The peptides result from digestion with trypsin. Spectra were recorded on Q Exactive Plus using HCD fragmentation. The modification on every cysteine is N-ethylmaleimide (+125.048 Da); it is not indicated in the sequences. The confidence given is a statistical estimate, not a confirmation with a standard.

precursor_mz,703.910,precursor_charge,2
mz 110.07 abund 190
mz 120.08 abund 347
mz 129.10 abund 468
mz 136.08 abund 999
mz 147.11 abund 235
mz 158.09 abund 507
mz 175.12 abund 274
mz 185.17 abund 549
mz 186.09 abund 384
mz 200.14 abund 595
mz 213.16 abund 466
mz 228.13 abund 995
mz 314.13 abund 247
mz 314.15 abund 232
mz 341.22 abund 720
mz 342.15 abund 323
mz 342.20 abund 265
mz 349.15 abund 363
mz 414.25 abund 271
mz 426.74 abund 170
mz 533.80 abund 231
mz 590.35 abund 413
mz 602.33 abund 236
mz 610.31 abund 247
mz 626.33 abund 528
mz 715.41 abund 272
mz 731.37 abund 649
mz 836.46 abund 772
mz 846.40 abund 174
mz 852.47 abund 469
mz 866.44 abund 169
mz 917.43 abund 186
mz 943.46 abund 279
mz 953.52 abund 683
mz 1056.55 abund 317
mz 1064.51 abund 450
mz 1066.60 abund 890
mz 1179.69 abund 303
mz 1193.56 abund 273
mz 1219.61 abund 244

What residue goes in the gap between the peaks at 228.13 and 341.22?
The observed gap, 113.09, agrees with the residue mass of leucine or isoleucine (L/I), 113.08.

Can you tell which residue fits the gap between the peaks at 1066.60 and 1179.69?
The gap amounts to 113.09; the matching residue is leucine or isoleucine (L/I) at residue mass 113.08.

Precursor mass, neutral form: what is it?
Taking the proton mass 1.00728 off the m/z and then multiplying by 2 gives 1405.805 Da.

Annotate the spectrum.
175.12 y1
602.33 y5
715.41 y6
852.47 y7
426.74 y7++
953.52 y8
1066.60 y9
533.80 y9++
1179.69 y10
590.35 y10++
228.13 b2
341.22 b3
158.09 y1-NH3
200.14 a2
110.07 immonium H

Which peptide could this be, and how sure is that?
NLILTHIQELGR [almost certain, 99%]
Looks chimeric with: LCFADPASVSDR (2+, m/z 703.32): b2 342.15, y7 731.37, y8 846.40, y9 917.43, y10 1064.51